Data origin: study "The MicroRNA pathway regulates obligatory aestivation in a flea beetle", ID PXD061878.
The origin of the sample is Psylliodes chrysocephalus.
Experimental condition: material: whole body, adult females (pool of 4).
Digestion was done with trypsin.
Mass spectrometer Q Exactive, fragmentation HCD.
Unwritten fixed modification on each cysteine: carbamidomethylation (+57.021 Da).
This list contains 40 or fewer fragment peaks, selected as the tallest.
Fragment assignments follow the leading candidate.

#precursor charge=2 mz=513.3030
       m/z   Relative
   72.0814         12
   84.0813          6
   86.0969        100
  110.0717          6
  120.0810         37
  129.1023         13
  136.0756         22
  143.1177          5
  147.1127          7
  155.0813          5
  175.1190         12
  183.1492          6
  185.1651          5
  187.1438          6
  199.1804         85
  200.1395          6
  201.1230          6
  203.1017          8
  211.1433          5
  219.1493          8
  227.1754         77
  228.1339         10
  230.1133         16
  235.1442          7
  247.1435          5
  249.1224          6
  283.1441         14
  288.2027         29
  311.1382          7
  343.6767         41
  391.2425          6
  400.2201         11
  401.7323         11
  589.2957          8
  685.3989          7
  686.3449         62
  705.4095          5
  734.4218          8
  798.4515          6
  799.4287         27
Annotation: y1 (175.1190), y2 (288.2027), y5 (589.2957), y6 (686.3449), y6^2 (343.6767), y7 (799.4287), y7^2 (400.2201), b2 (227.1754), a2 (199.1804), int. LP-CO (183.1492), int. LP (211.1433), imm. L/I (86.0969)
Match: LILPADDLR (almost certain)
PTMs: none; Elemental formula: C46H80N12O14; Theoretical neutral mass: 1024.5917 Da; Intensity explained: 64%; From protein: Tensin (PSYICH_LOCUS6103, A0A9P0CUZ5); Location: 1320-1328; Measured neutral mass: 1024.591 Da